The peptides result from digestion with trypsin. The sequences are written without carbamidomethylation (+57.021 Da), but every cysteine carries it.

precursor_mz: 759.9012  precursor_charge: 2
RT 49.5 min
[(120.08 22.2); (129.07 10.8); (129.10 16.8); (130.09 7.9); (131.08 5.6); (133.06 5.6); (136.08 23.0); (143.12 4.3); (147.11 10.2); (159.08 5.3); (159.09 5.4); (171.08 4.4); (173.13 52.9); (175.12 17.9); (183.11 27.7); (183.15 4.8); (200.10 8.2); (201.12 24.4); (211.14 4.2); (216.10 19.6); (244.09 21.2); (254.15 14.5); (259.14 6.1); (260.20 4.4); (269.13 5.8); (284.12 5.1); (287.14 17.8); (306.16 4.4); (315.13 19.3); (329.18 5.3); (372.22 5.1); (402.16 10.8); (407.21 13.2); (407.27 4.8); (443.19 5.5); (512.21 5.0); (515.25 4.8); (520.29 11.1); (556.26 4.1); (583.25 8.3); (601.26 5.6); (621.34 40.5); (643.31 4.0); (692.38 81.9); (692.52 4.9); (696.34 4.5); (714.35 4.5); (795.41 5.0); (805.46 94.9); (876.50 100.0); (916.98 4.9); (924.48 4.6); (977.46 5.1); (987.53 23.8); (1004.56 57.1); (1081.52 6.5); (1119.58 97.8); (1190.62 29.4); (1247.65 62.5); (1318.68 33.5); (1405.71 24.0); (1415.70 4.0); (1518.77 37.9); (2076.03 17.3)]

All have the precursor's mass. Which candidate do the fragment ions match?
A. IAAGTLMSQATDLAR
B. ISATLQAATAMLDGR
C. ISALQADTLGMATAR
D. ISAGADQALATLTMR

Which one? D, ISAGADQALATLTMR. Matched b and y ion counts: 2 for A, 5 for B, 5 for C and 16 for D.

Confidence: 99%
Identified fragments: 129.07 -> int. AG; 131.08 -> int. SA-CO; 159.08 -> int. SA; 173.13 -> a2; 175.12 -> y1; 183.11 -> b2-H2O; 200.10 -> int. QA; 201.12 -> b2; 216.10 -> int. SAG; 244.09 -> int. DQ; 254.15 -> b3-H2O; 287.14 -> int. SAGA; 306.16 -> y2; 315.13 -> int. ADQ; 329.18 -> b4; 407.21 -> y3; 520.29 -> y4; 621.34 -> y5; 692.38 -> y6; 696.34 -> b8-H2O; 805.46 -> y7; 876.50 -> y8; 987.53 -> y9-NH3; 1004.56 -> y9; 1119.58 -> y10; 1190.62 -> y11; 1247.65 -> y12; 1318.68 -> y13; 1405.71 -> y14